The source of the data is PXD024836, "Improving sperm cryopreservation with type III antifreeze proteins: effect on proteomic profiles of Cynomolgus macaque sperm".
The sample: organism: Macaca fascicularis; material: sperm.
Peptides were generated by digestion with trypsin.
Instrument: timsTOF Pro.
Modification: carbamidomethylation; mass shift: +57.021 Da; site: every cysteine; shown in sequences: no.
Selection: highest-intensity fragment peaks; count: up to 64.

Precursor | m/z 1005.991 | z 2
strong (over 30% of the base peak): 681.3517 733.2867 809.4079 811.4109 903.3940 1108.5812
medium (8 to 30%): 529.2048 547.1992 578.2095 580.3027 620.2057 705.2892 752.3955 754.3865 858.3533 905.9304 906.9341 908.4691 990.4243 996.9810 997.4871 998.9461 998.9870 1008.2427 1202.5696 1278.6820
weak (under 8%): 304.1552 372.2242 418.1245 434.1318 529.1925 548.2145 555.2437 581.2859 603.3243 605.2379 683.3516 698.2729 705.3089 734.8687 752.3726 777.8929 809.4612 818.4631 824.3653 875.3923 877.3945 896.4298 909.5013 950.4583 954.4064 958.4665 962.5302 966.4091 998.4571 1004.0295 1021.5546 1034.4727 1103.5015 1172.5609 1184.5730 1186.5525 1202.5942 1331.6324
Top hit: LSCGEWK[Acetyl]SLVGATYIER
Probability correct: 90%
Runners-up: none
Share of listed intensity explained: 60% | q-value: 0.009 | Order not fixed by the main ion series: L1-S2, C3-W6, Y14-I15, E16-R17
Interpreted peaks:
m/z 304.1552: y2
m/z 434.1318: internal-SCGE
m/z 529.2048: b5-H2O
m/z 580.3027: y4
m/z 681.3517: y5
m/z 705.2892: a6
m/z 733.2867: b6
m/z 752.3955: y6
m/z 809.4079: y7
m/z 875.3923: a7
m/z 903.3940: b7
m/z 905.9304: y15++
m/z 908.4691: y8
m/z 990.4243: b8
m/z 996.9810: precursor-H2O++
m/z 997.4871: precursor-NH3++
m/z 1021.5546: y9
m/z 1103.5015: b9
m/z 1108.5812: y10
m/z 1184.5730: b10-H2O
m/z 1202.5942: b10
m/z 1278.6820: y11